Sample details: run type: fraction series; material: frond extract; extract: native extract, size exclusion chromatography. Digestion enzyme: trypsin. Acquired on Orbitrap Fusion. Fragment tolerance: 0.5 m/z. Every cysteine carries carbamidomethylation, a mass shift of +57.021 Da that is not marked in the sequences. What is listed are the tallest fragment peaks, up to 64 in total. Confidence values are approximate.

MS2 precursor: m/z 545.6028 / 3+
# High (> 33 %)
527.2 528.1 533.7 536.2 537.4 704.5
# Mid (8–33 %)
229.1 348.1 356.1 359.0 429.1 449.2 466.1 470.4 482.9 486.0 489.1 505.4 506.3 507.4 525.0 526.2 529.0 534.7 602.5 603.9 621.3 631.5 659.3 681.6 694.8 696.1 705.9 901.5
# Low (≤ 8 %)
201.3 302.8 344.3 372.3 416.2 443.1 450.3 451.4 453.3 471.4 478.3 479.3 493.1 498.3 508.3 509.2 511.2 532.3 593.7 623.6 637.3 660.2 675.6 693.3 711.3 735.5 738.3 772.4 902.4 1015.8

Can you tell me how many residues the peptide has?
The peptide is 15 residues long.

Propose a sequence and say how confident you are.
1. DLDALMLELDGTSNK - 99%

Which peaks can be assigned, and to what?
ion	m/z
y3	348.1
y4	449.2
y5	506.3
y6	621.3
b2	229.1
b5	528.1
b6	659.3
b7	772.4
b8	901.5
b11^2+	593.7
y12-H2O^2+	637.3
y13-H2O^2+	694.8
b5 isotope	529.0
b6 isotope	660.2
b8 isotope	902.4

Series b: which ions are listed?
b2, b5, b6, b7, b8 and b11.

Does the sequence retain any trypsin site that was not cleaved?
Count: 0.

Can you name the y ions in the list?
y3, y4, y5 and y6.